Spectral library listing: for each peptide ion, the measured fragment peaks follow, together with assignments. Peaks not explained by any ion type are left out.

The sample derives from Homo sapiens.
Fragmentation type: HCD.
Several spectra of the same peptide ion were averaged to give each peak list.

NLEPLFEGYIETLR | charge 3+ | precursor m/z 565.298
102.055	15	E immonium
120.081	67	F immonium
136.076	61	Y immonium
175.120	21	y1
183.150	15	int. PL-CO
200.140	32	a2
211.109	8	b2-NH3
211.145	14	int. PL
215.140	7	int. TL
228.135	28	b2
243.135	5	int. LE
249.124	22	int. FE-CO
271.178	4	y2-NH3
277.119	20	int. FE
288.204	7	y2
316.194	6	y5++
334.141	9	int. FEG
340.151	4	b3-NH3
340.189	3	int. LEP
357.178	23	b3
358.214	9	int. PLF
372.225	3	y3-NH3
389.252	37	y3
454.231	6	b4
487.257	12	int. EPLF
500.284	10	y4-H2O
518.295	100	y4
544.278	8	int. PLFEG
567.316	10	b5
631.380	79	y5
669.360	4	y11++
697.360	4	b6-NH3
707.347	4	int. PLFEGY
714.386	11	b6
794.444	20	y6
851.465	81	y7
883.420	5	b8-NH3
900.450	11	b8
962.498	7	y8-H2O
980.510	21	y8
1063.507	4	b9
1127.578	12	y9
Estimated probability: 99%